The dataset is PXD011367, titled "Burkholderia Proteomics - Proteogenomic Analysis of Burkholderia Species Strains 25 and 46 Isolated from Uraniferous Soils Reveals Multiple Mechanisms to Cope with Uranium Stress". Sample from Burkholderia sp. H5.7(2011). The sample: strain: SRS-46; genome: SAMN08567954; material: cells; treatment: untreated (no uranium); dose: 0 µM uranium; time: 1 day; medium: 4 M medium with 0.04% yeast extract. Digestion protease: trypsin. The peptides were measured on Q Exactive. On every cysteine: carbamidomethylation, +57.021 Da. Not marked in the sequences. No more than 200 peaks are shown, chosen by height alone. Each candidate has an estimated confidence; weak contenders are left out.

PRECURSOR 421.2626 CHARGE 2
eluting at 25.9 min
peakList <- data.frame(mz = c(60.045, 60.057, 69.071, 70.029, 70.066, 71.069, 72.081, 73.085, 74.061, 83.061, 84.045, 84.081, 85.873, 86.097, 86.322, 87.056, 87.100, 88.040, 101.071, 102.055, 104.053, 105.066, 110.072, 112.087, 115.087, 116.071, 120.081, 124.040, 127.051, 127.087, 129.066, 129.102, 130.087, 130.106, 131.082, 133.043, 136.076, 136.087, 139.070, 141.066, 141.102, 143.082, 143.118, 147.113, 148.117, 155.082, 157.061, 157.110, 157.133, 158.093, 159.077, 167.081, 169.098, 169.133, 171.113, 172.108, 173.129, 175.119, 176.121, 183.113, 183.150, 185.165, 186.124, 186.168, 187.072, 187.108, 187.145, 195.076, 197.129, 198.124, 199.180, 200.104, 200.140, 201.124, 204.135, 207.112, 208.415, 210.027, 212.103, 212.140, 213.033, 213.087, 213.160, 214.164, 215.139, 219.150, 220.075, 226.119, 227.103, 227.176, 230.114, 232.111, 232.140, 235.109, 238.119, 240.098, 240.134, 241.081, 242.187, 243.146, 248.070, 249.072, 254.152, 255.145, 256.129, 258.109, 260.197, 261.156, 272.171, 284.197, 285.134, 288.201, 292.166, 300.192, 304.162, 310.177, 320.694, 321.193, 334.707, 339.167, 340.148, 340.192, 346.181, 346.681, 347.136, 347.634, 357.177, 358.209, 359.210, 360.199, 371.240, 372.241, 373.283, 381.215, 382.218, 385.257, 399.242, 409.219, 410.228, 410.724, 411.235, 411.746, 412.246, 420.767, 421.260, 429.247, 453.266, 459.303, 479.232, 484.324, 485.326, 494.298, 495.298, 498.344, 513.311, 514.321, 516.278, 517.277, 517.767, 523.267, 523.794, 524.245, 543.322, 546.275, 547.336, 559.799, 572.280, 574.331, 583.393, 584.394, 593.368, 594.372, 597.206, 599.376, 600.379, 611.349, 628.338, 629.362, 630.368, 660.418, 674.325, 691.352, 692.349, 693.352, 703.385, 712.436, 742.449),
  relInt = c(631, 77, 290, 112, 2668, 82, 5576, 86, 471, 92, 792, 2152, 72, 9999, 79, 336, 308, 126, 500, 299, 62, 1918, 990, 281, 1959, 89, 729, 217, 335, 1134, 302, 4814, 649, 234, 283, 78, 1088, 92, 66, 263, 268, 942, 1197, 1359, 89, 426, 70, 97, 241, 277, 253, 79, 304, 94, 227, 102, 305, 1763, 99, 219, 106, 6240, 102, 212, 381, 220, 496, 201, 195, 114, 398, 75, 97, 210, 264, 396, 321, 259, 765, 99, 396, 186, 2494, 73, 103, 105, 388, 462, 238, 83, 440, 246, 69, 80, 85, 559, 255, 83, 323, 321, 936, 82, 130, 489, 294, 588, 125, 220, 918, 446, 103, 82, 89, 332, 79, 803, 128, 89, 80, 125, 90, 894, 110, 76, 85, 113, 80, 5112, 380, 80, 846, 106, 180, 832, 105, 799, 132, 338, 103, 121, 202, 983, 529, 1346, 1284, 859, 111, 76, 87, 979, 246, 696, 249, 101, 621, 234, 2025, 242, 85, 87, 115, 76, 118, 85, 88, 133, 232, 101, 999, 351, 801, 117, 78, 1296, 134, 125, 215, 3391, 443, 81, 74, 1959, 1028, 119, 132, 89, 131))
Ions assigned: {"147.113": "y1", "204.135": "y2", "261.156": "y3", "358.209": "y4", "429.247": "y5", "516.278": "y6", "629.362": "y7", "742.449": "y8", "213.160": "b2", "129.102": "y1-H2O", "130.087": "y1-NH3", "186.124": "y2-H2O", "187.108": "y2-NH3", "243.146": "y3-H2O", "611.349": "y7-H2O", "185.165": "a2", "421.260": "prec++", "127.087": "internal PG-CO", "131.082": "internal SA-CO", "141.066": "internal SA-H2O", "141.102": "internal AP-CO", "155.082": "internal PG", "159.077": "internal SA", "169.098": "internal AP", "173.129": "internal IS-CO", "183.113": "internal IS-H2O", "199.180": "internal II-CO", "201.124": "internal IS", "212.103": "internal PGG", "226.119": "internal APG", "227.176": "internal II", "238.119": "internal SAP-H2O", "256.129": "internal SAP", "60.045": "imm S", "70.066": "imm P", "72.081": "imm V", "84.081": "imm K-NH3", "86.097": "imm L/I", "71.069": "imm P iso1", "73.085": "imm V iso1", "87.100": "imm L/I iso1", "130.106": "y1-H2O iso1", "148.117": "y1 iso1", "186.168": "a2 iso1", "214.164": "b2 iso1", "359.210": "y4 iso1", "517.277": "y6 iso1", "630.368": "y7 iso1"}
Call: VIISAPGGK
Est. probability: 99%
Mass error: +4.4 ppm
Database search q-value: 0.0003
Precursor neutral mass: 840.511 Da
Likely interfering peptide: QEVIVPR (2+), giving y1 175.119, b2 258.109, y2 272.171, b3 357.177, y3 371.240, y4 484.324, y5 583.393, y6 712.436